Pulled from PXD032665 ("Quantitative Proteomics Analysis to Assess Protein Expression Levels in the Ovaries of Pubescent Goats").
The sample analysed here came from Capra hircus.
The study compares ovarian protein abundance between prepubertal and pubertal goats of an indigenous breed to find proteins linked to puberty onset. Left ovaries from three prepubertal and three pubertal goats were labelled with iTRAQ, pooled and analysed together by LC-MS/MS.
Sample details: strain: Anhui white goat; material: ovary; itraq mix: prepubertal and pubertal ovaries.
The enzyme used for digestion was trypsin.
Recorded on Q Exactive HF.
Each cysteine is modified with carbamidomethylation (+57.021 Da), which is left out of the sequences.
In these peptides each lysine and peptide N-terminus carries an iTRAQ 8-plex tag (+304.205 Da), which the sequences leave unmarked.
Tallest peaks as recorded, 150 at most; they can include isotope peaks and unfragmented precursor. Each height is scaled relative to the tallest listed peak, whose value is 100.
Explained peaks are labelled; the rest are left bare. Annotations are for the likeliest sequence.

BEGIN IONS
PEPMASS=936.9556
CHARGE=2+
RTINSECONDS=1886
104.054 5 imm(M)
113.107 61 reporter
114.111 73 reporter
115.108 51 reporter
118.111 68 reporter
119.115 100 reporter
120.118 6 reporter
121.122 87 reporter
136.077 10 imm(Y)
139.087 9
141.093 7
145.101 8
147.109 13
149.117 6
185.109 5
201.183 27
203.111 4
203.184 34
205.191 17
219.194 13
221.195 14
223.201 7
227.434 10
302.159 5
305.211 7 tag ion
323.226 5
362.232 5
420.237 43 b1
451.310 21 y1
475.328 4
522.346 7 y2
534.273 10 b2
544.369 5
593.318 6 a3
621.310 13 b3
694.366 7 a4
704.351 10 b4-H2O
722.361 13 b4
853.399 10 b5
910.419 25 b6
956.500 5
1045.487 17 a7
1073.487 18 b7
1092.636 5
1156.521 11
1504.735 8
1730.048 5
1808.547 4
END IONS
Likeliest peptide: DNSTMGYMM[+15.9949]AK
Conf.: toss-up
Could also be: DNSTMGYM[+15.9949]MAK, toss-up
Too few site-determining ions to place the modification firmly.
Observed mass: 1871.897 Da